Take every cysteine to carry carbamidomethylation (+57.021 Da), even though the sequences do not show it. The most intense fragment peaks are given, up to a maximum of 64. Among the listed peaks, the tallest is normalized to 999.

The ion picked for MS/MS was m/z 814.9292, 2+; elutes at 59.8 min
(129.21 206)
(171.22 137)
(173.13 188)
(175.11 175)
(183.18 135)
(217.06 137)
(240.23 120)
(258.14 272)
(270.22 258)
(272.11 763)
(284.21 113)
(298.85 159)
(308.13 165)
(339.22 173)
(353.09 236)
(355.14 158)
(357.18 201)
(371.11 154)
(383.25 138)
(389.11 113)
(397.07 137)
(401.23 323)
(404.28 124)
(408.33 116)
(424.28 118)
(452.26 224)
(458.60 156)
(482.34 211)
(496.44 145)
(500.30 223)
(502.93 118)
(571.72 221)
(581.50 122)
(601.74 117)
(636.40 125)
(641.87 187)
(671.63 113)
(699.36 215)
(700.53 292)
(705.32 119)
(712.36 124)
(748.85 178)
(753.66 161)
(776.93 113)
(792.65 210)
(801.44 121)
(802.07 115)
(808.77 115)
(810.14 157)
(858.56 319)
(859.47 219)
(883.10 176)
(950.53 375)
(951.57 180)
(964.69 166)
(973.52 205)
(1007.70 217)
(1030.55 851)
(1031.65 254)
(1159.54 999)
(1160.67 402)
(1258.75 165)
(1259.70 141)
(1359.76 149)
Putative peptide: IGVTVEGDGTSLVEPR - 99%
Chemical formula: C69H117N19O26
Precursor error: +1.3 ppm
Matched intensity: 50%
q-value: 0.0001
Precursor neutral mass: 1627.844 Da
What each peak is:
1159.54: y11
1030.55: y10
272.11: y2
1160.67: y11 isotope
401.23: y3
858.56: y8
700.53: y6
270.22: b3
1031.65: y10 isotope
452.26: b5-H2O
500.30: y4
859.47: y8 isotope
482.34: y4-H2O
973.52: y9
175.11: y1
1258.75: y12
371.11: b4
1359.76: y13
1259.70: y12 isotope
383.25: y3-H2O
171.22: b2
801.44: y7

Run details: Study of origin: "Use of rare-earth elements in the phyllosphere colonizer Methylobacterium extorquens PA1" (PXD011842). Material from Methylorubrum extorquens PA1 was analysed. The sample: strain: PA1; material: bacterial cells. Protease: trypsin. Fragment spectra were generated by HCD and measured on Orbitrap Fusion. Fragment tolerance: 0.5 m/z.